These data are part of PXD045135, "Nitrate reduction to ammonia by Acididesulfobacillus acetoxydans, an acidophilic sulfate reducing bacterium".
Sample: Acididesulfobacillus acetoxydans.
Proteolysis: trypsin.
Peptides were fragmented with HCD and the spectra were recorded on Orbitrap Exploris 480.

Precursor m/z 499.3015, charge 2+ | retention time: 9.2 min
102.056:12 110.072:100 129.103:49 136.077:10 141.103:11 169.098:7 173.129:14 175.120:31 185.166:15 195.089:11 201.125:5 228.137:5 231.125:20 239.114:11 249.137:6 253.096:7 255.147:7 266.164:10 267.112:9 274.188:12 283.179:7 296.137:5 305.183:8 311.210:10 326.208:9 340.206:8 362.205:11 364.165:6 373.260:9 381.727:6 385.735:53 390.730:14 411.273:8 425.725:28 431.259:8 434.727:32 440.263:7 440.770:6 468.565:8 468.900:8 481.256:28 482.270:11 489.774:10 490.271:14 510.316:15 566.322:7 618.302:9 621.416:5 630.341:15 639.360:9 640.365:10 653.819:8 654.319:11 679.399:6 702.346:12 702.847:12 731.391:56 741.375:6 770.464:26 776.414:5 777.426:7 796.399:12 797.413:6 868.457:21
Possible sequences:
  AGVPGKKPLM [0.60]
  something unlisted [0.40]
Fragment assignments: b3 228.137; y7 2+ 385.735; y7 770.464